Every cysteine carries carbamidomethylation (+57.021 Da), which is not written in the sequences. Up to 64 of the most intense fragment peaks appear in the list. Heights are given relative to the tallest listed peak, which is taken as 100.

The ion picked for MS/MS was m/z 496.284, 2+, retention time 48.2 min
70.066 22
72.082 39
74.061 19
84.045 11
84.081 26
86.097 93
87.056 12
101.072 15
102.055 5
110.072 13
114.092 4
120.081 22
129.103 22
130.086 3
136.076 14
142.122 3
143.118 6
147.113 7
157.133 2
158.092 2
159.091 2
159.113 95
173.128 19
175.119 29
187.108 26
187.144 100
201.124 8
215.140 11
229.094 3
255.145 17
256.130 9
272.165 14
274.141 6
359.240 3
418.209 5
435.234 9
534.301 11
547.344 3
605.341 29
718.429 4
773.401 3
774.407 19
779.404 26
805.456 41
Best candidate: SVSLAVYPR
ID confidence: secure
Calculated monoisotopic mass: 990.5498 Da; Backbone bonds with an ion: 6 of 8; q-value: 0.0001; Measured neutral mass: 990.553 Da
Marked peaks: 70.066 [immonium P], 72.082 [immonium V], 86.097 [immonium L/I], 136.076 [immonium Y], 158.092 [y1-NH3], 159.113 [a2], 173.128 [int SL-CO], 175.119 [y1], 187.108 [b2], 201.124 [int SL], 255.145 [y2-NH3], 256.130 [b3-H2O], 274.141 [b3], 418.209 [y3-NH3], 435.234 [y3], 534.301 [y4], 605.341 [y5], 718.429 [y6], 805.456 [y7]

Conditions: The sample analysed here came from Arabidopsis thaliana. The sample: strain: Col-0; material: roots; treatment: naphthyl acetic acid; dose: 5 µM; time: 3 days after treatment (17 days growth); medium: 0.3x Murashige and Skoog, 1% sucrose, liquid; extract: anti-GFP co-immunoprecipitation of crosslinked microsomes. The protein sample was treated with trypsin for digestion. Measurements were performed with Q Exactive as the instrument.